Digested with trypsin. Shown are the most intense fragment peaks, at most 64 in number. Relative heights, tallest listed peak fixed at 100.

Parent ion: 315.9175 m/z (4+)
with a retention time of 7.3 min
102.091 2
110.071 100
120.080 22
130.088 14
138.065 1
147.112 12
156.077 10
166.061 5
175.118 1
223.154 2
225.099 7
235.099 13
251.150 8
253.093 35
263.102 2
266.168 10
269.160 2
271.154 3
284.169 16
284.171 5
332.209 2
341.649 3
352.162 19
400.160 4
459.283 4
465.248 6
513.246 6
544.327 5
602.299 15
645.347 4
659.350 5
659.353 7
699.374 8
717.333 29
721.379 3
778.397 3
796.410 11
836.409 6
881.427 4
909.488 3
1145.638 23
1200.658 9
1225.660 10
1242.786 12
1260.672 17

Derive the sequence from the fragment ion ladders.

Precursor at m/z 315.9175 and 4+, hence neutral mass 1259.641 Da.

The y series is read from the C-terminus and starts from water plus a proton (19.018):
y1 147.112: +128.094 = K
y2 284.171: +137.059 = H
y4 544.327: +260.156 = a mass that would fit F + L/I
y5 659.350: +115.023 = D
y6 796.410: +137.060 = H
y7 909.488: +113.078 = L/I
Intact peptide (MH+) less the final y ion: 351.16 = an open gap

b ladder, starting at 1.007 for a proton, read from the N-terminus:
b2 253.093: +252.086 = a mass that would fit D + H
b3 352.162: +99.069 = V
b4 465.248: +113.086 = L/I
b5 602.299: +137.051 = H
b6 717.333: +115.034 = D

Sequence with mass gaps: <252.086>VLHD<260.156>HK. Any L could be I.

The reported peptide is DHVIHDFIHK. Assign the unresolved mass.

252.086 = DH (calculated 252.086)
260.156 = FI (calculated 260.152)
The peptide's calculated mass is 1259.641 Da.

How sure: 99%
Interpreted peaks:
| m/z | ion |
|---|---|
| 147.11 | y(1) |
| 284.17 | y(2) |
| 544.33 | y(4) |
| 659.35 | y(5) |
| 796.41 | y(6) |
| 909.49 | y(7) |
| 1145.64 | y(9) |
| 253.09 | b(2) |
| 352.16 | b(3) |
| 465.25 | b(4) |
| 602.30 | b(5) |
| 717.33 | b(6) |
| 130.09 | y(1)-NH3 |
| 778.40 | y(6)-H2O |
| 225.10 | a(2) |
| 223.15 | int IH-CO |
| 251.15 | int IH |
| 263.10 | int DF |
| 400.16 | int HDF |
| 513.25 | int IHDF |
| 110.07 | imm(H) |
| 120.08 | imm(F) |